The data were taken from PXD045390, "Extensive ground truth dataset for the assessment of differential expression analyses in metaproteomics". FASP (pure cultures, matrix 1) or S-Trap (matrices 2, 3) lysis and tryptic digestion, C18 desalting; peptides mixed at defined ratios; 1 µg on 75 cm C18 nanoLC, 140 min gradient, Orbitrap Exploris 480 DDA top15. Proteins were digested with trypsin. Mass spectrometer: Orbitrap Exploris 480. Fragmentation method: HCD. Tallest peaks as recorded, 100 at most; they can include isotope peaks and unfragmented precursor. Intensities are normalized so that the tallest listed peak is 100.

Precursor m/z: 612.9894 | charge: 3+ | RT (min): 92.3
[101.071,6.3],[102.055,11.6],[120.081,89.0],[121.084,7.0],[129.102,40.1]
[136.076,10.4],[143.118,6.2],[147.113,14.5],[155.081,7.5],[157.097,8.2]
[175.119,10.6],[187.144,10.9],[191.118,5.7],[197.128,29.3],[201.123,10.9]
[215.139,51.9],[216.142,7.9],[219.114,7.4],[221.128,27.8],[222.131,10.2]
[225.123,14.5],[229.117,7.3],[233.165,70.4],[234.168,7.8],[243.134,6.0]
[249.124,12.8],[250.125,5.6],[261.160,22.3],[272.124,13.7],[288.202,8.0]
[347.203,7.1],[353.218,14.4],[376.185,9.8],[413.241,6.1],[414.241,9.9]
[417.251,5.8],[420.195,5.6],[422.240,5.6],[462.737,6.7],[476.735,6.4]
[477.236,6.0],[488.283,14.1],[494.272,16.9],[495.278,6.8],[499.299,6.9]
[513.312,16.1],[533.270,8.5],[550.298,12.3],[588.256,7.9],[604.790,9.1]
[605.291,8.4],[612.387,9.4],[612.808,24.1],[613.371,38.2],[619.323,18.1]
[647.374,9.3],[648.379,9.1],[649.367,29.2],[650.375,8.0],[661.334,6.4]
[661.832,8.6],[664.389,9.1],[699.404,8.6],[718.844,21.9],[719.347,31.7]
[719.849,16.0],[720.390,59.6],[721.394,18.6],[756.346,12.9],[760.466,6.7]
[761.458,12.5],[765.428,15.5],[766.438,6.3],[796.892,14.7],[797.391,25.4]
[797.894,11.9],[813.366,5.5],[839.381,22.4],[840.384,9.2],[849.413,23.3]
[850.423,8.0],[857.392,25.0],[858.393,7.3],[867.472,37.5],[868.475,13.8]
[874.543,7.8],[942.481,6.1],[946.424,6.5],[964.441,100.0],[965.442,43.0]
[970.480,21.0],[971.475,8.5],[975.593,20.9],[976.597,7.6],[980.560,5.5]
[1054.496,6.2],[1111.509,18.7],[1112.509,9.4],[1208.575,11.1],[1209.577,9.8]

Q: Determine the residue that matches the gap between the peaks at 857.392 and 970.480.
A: gap=113.088; residue=leucine or isoleucine (L/I); residue mass=113.084

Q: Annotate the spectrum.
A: 147.113 y1, 422.240 y3, 550.298 y4, 649.367 y5, 867.472 y7, 980.560 y8, 588.256 b5, 756.346 b7, 857.392 b8, 970.480 b9, 129.102 y1-H2O, 533.270 y4-NH3, 839.381 b8-H2O, 420.195 b8-H2O 2+, 476.735 b9-H2O 2+, 942.481 a9, 101.071 immonium Q, 120.081 immonium F, 121.084 immonium F iso1, 477.236 b9-H2O 2+ iso1, 650.375 y5 iso1, 840.384 b8-H2O iso1, 858.393 b8 iso1, 868.475 y7 iso1, 971.475 b9 iso1

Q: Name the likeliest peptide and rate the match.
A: ANMRDPATLFAVQQFK (0.90)
Looks chimeric with: LFDETMAELR (2+, m/z 612.80): 175.119 y1, 261.160 b2, 288.202 y2, 376.185 b3, 488.283 y4, 619.323 y5, 849.413 y7, 964.441 y8, 1111.509 y9